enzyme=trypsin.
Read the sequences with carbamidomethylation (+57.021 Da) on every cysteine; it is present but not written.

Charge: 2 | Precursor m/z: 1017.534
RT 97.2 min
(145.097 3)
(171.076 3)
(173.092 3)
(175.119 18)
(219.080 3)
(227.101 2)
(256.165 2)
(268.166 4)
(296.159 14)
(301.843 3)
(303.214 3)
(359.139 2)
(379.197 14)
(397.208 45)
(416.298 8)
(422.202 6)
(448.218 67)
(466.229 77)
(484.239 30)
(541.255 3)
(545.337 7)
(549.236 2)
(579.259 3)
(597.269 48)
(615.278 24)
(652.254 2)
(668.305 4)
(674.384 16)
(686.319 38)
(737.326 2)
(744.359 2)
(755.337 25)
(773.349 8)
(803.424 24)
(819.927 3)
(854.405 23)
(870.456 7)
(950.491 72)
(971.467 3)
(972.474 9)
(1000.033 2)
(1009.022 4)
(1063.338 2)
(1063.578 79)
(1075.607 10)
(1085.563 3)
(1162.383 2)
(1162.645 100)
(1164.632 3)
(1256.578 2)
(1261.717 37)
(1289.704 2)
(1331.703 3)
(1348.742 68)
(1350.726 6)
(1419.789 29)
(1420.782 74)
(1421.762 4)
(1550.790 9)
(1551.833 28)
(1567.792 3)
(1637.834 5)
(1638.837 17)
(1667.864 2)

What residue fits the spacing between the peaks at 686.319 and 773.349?
The gap equals 87.030 and corresponds to serine (S), which has a residue mass of 87.032.

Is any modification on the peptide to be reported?
Yes. Present: cyclisation to pyroglutamate on the N-terminus.

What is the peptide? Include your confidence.
[-17.0265]-QLATSMASVVLFEEEIKR
Confidence: 99%

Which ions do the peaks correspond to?
145.097 -> int. AT-CO | 173.092 -> int. AT | 175.119 -> y1 | 219.080 -> int. SM | 268.166 -> a3 | 296.159 -> b3 | 303.214 -> y2 | 379.197 -> b4-H2O | 397.208 -> b4 | 416.298 -> y3 | 466.229 -> b5-H2O | 484.239 -> b5 | 545.337 -> y4 | 597.269 -> b6-H2O | 615.278 -> b6 | 668.305 -> b7-H2O | 674.384 -> y5 | 686.319 -> b7 | 755.337 -> b8-H2O | 773.349 -> b8 | 803.424 -> y6 | 854.405 -> b9-H2O | 950.491 -> y7 | 1009.022 -> precursor-NH3^2+ | 1063.578 -> y8 | 1162.645 -> y9 | 1261.717 -> y10 | 1331.703 -> y11-NH3 | 1348.742 -> y11 | 1419.789 -> y12 | 1637.834 -> y14

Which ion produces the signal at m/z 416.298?
That peak, m/z 416.298, is y3: the last 3 residues (IKR), charge 1+.